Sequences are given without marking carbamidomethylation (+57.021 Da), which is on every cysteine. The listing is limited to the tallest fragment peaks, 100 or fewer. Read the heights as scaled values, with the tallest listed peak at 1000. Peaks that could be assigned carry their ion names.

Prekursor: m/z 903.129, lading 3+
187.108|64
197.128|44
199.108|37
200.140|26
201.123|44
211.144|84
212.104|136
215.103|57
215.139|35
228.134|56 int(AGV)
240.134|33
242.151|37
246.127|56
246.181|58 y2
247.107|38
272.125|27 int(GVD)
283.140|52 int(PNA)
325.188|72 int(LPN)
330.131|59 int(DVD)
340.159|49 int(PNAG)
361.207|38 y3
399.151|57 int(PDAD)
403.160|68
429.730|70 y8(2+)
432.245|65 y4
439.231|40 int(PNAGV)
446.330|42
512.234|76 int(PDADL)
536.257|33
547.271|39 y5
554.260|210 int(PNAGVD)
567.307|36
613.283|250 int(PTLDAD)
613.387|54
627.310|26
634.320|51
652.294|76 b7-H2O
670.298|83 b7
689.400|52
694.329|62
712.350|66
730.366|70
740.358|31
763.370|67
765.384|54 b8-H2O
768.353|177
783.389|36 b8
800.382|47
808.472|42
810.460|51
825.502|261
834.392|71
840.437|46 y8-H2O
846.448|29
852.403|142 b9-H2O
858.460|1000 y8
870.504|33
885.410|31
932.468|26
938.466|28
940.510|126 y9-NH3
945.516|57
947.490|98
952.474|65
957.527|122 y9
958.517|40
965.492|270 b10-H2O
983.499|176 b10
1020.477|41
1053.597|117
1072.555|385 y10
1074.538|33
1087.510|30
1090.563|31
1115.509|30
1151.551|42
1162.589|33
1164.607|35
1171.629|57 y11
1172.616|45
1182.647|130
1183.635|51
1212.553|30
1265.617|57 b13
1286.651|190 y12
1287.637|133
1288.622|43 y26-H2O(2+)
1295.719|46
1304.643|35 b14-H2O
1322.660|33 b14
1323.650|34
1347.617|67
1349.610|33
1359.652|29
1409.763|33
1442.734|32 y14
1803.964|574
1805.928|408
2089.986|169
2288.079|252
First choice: IGTPDADLSLPNAGVDVDVPTLDADVK
Probability: 0.98
Theoretical neutral mass: 2706.3600 Da; Explained intensity: 46%; Neutral mass: 2706.365 Da; Stretches of unproven order: I1-D7, S9-L10, P11-A13, P20-L22, V26-K27

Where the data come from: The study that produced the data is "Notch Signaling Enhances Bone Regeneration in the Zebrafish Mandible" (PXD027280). The sample was taken from Danio rerio. Experimental condition: material: regenerating mandible tissue. The digesting enzyme was trypsin. For these measurements the instrument was Q Exactive HF. Fragment m/z values are singly charged equivalents where a charge could be assigned, and as recorded otherwise.